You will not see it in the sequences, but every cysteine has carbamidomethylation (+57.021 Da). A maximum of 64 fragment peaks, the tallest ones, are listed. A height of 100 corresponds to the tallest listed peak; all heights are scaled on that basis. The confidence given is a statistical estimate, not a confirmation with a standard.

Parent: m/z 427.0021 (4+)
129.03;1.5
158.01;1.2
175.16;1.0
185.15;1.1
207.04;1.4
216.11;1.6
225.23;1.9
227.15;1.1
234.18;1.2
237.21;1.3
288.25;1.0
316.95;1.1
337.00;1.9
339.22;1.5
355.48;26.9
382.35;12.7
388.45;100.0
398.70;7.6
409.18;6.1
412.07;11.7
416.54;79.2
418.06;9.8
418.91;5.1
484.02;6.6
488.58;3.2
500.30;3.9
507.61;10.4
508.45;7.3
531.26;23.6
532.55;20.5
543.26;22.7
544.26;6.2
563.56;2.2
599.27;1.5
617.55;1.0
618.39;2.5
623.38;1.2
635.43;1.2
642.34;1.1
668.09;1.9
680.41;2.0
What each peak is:
b7++ 388.45
b8++ +G 416.54
Best match: VLRIPPVGPSILQCR
Est. probability: 75%
Neutral mass: 1703.979 Da

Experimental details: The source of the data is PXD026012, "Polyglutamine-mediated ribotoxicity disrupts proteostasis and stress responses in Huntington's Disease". Species in the dataset: Homo sapiens and Mus musculus. Conditions of this sample: method: CID, ion trap MS/MS peak list (MaxQuant). Cleaved with trypsin. Low-resolution MS/MS; allow 0.5 m/z on fragment masses.